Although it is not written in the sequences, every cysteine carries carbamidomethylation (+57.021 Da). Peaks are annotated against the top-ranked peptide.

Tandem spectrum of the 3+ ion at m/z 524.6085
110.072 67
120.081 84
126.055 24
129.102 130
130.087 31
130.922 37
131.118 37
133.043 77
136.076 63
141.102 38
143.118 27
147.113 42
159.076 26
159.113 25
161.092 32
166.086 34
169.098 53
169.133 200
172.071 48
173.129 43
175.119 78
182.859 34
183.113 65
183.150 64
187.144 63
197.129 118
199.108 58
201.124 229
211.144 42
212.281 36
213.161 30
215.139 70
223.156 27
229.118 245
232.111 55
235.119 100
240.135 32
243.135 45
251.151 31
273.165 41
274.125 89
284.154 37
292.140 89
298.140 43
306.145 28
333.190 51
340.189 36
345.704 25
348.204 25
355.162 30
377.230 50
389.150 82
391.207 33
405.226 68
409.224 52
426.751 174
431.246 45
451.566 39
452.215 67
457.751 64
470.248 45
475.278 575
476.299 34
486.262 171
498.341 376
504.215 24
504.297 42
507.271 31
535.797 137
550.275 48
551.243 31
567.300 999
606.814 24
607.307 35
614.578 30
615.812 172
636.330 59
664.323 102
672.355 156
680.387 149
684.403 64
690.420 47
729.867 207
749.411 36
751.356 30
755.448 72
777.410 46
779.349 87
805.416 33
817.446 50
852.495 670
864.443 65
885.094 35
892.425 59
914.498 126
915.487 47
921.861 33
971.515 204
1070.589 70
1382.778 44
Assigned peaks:
* 567.30 = y5
* 229.12 = b2
* 201.12 = a2
* 729.87 = y13++
* 971.52 = y9
* 615.81 = y11++
* 486.26 = y9++
* 672.36 = y12++
* 680.39 = y6
* 535.80 = y10++
* 914.50 = y8
* 292.14 = int. GPH
* 389.15 = int. DLC
* 175.12 = y1
* 133.04 = Imm-C(cam)
* 1070.59 = y10
* 405.23 = int. GPHI
* 110.07 = Imm-H
* 457.75 = y8++
* 409.22 = y7++
* 333.19 = y3
* 817.45 = y7
* 550.28 = y5-NH3
* 470.25 = y4
* 284.15 = y5++
* 391.21 = int. VGPH
* 348.20 = int. PHI
Peptide candidates:
1) IDLCVGPHIPHTGR, probability 99%
Elemental formula: C68H110N22O19S
Mass error: -0.1 ppm
Backbone bonds with an ion: 12 of 13
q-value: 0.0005
From protein: Threonine--tRNA ligase, cytoplasmic (THS1, P04801)
Neutral mass: 1570.804 Da
Peptide ends: one end was not made by the enzyme
Order not shown by the fragments: T12-G13

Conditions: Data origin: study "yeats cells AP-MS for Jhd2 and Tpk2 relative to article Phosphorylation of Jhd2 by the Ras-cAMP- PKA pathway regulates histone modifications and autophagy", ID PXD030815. Sample species: Saccharomyces cerevisiae. The sample: material: affinity-purified protein complexes from cell lysate; medium: YPD rich medium; time: grown to OD600 1.0; extract: anti-FLAG or IgG bead affinity purification, on-bead trypsin digest. Protein cleavage by trypsin. For these measurements the instrument was Q Exactive HF and fragmentation was done by HCD.